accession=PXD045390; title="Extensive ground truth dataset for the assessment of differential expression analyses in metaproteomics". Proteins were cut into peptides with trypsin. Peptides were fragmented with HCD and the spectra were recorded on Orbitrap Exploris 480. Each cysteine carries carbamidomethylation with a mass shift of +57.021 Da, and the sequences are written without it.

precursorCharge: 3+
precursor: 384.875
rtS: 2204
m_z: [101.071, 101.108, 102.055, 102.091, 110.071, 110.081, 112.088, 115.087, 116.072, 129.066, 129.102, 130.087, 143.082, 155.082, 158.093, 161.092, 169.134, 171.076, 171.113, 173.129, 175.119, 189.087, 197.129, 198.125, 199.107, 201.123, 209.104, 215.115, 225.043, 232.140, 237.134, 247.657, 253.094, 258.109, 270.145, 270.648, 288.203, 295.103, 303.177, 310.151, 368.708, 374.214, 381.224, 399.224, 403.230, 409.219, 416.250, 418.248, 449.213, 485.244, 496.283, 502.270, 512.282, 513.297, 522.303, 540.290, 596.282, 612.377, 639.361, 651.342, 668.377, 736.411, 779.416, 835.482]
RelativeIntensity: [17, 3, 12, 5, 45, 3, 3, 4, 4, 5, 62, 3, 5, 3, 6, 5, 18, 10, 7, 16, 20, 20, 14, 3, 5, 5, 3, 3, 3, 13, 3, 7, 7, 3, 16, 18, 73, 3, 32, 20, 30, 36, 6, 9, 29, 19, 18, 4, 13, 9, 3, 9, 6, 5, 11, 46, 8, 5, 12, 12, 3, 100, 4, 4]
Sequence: TAHVIEQAAGR (very strong)
Mods: none
Molecular formula: C48H81N17O16
Calculated mass: 1151.6047 Da
Matched intensity: 30%
Bond coverage: 8 of 10
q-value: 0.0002
Explained peaks: Q immonium at 101.07, E immonium at 102.06, H immonium at 110.07, R-NH3 immonium at 112.09, b2-H2O at 155.08, y1-NH3 at 158.09, y1 at 175.12, y2-NH3 at 215.12, y2 at 232.14, y3 at 303.18, b3 at 310.15, y4 at 374.21, a4 at 381.22, b4 at 409.22, y5-NH3 at 485.24, y5 at 502.27, b5 at 522.30, b6 at 651.34
Probably mixed in: KSTVPVHDIR (3+), giving y2 at 288.20, y3 at 403.23, b4 at 416.25, y4 at 540.29, y5 at 639.36, y6 at 736.41, y7 at 835.48